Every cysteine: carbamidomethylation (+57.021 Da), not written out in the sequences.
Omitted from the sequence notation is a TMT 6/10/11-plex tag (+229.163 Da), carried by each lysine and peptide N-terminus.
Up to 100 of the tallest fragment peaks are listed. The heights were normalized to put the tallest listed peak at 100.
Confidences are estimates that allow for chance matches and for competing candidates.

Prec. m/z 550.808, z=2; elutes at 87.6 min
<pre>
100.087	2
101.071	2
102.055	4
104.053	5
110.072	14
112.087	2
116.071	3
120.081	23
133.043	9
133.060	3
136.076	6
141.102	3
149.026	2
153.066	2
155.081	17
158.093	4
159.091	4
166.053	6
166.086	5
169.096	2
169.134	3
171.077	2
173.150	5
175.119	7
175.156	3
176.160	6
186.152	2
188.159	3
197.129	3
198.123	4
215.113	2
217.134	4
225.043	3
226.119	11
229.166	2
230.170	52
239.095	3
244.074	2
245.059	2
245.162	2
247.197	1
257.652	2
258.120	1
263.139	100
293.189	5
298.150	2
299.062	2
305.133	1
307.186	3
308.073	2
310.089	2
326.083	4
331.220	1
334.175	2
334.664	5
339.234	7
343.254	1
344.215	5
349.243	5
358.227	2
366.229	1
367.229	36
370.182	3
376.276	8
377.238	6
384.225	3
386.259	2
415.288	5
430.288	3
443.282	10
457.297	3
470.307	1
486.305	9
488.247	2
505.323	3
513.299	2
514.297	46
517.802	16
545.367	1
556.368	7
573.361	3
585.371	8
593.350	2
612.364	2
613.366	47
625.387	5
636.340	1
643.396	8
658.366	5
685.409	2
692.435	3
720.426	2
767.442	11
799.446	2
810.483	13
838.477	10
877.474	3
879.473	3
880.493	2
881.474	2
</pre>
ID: HFVPGAPF - high
Modifications: only the fixed ones | Elemental formula: C52[13C]4H78N11[15N]O11 | Theoretical neutral mass: 1099.6018 Da | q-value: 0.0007 | Neutral mass: 1099.601 Da
Labelled peaks:
  110.072 imm H
  120.081 imm F
  141.102 internal-AP-CO
  155.081 internal-PG
  166.086 y(1)+
  169.096 internal-AP
  169.134 internal-VP-CO
  197.129 internal-VP
  226.119 internal-PGA
  230.170 cleaved tag
  263.139 y(2)+
  334.175 y(3)+
  339.234 a(1)+
  367.229 b(1)+
  384.225 b(5)++
  486.305 a(2)+
  488.247 y(5)+
  514.297 b(2)+
  585.371 a(3)+
  613.366 b(3)+
  767.442 b(5)+
  810.483 a(6)+
  838.477 b(6)+

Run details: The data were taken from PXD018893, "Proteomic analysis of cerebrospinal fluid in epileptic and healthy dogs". Species sampled: Canis lupus familiaris. Experimental condition: material: cerebrospinal fluid. Enzyme: trypsin. MS used: Q Exactive Plus.